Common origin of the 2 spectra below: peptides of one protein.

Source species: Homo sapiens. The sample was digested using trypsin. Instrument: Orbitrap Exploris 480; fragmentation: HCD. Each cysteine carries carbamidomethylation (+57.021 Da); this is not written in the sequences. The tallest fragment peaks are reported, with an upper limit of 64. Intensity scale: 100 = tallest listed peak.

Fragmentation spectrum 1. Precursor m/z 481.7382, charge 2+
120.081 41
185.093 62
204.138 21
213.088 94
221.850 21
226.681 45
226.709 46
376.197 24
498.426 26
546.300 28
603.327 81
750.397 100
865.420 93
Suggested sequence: PDFGGLSGGR
Certainty: confident, 99%
Matched peaks:
120.081 41 immonium F
185.093 62 a2
204.138 21 ?
213.088 94 b2
221.850 21 ?
226.681 45 ?
226.709 46 ?
376.197 24 y4
498.426 26 ?
546.300 28 y6
603.327 81 y7
750.397 100 y8
865.420 93 y9

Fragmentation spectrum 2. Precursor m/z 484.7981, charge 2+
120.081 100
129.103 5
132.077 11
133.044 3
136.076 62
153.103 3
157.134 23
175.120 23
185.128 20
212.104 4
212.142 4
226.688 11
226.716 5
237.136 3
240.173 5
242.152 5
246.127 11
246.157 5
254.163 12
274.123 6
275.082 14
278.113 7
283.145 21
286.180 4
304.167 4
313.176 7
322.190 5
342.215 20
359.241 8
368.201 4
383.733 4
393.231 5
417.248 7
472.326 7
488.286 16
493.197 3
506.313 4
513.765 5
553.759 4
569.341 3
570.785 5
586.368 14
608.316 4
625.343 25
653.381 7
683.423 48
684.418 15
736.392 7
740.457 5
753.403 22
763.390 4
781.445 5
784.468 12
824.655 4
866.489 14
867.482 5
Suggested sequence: ALTPNLLAR
Certainty: confident, 99%
Matched peaks:
120.081 100 ?
129.103 5 ?
132.077 11 ?
133.044 3 ?
136.076 62 ?
153.103 3 ?
157.134 23 a2
175.120 23 y1
185.128 20 b2
212.104 4 ?
212.142 4 ?
226.688 11 ?
226.716 5 ?
237.136 3 ?
240.173 5 ?
242.152 5 ?
246.127 11 ?
246.157 5 y2
254.163 12 ?
274.123 6 ?
275.082 14 ?
278.113 7 ?
283.145 21 ?
286.180 4 b3
304.167 4 ?
313.176 7 ?
322.190 5 ?
342.215 20 y6 2+
359.241 8 y3
368.201 4 ?
383.733 4 y7-H2O 2+
393.231 5 ?
417.248 7 ?
472.326 7 y4
488.286 16 ?
493.197 3 ?
506.313 4 ?
513.765 5 ?
553.759 4 ?
569.341 3 y5-NH3
570.785 5 ?
586.368 14 y5
608.316 4 ?
625.343 25 ?
653.381 7 ?
683.423 48 y6
684.418 15 ?
736.392 7 ?
740.457 5 ?
753.403 22 ?
763.390 4 ?
781.445 5 ?
784.468 12 y7
824.655 4 ?
866.489 14 ?
867.482 5 ?

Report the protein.
RNA cytidine acetyltransferase (NAT10, Q9H0A0).

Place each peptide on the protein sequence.
ALTPNLLAR (128-136), PDFGGLSGGR (616-625).

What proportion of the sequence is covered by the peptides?
covered=19; length=1025 residues; coverage=2%